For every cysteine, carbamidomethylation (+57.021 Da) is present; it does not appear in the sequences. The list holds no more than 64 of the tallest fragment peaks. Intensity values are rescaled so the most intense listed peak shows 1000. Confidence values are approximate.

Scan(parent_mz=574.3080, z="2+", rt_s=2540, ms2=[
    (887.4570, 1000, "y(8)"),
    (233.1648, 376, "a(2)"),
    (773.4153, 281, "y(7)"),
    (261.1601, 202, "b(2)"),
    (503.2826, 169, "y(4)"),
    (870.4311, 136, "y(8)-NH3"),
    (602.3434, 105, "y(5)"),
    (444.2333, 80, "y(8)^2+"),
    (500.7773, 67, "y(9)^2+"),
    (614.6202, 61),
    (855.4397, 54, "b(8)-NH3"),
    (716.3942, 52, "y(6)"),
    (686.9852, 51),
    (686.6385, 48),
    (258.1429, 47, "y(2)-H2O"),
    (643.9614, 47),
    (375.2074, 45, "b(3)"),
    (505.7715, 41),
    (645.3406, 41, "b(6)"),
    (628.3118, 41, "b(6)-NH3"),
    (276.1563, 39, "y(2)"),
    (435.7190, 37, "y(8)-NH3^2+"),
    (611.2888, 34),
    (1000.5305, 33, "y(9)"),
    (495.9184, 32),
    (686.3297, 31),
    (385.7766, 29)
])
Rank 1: FLNGNVNIEK
Probability correct: 0.99
Mods: none
Elemental formula: C51H82N14O16
Monoisotopic mass: 1146.6033 Da
Explained intensity: 88%
Protein: Serine-repeat antigen protein 6 (SERA6, Q9TY96)
Position in protein: 324-333
Organism: Plasmodium falciparum
Specificity: one end was not made by the enzyme

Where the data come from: Material from Plasmodium falciparum 3D7 was analysed. Proteolysis: trypsin. These are CID spectra acquired on Orbitrap Fusion Lumos.